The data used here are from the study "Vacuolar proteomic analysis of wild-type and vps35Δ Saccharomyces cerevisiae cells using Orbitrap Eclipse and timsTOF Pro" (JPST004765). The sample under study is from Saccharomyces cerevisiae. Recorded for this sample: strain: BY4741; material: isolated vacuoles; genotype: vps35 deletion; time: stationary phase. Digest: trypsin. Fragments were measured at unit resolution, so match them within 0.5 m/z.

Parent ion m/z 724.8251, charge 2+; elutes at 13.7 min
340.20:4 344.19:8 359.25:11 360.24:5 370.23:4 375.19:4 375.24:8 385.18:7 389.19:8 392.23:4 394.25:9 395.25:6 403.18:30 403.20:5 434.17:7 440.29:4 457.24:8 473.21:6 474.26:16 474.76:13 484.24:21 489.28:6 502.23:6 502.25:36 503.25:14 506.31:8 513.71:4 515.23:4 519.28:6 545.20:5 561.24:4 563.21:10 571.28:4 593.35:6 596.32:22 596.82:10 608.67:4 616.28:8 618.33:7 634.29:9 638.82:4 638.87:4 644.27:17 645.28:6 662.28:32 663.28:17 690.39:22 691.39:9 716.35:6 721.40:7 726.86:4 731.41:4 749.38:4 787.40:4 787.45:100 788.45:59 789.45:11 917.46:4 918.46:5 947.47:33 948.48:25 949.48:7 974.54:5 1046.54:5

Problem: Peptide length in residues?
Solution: 13 residues in total.

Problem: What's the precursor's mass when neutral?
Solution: That works out to 1447.636 Da: (m/z − 1.00728) × 2.

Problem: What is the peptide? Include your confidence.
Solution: GTDEVC(cam)PPSFPSR - 0.99

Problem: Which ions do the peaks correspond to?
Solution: 787.45 is y7, 788.45 is y7 isotope, 502.25 is b5, 947.47 is y8, 662.28 is b6, 403.18 is b4, 948.48 is y8 isotope, 690.39 is y6, 484.24 is b5-H2O, 644.27 is b6-H2O, 663.28 is b6 isotope, 474.26 is a5 or y8^2+, 503.25 is b5 isotope, 359.25 is y3, 394.25 is y7^2+, 691.39 is y6 isotope, 634.29 is a6, 506.31 is y4, 375.24 is a4, 385.18 is b4-H2O, 489.28 is y4-NH3, 593.35 is y5, 645.28 is b6-H2O isotope, 1046.54 is y9

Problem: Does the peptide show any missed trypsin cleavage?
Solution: None.

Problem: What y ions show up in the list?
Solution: y3, y4, y5, y6, y7, y8 and y9.

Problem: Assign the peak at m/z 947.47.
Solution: For m/z 947.47, the assignment is y8: the last 8 residues (CPPSFPSR), charge 1+.

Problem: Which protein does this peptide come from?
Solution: NPC intracellular sterol transporter 1-related protein 1 (NCR1, Q12200), residues 874 to 886.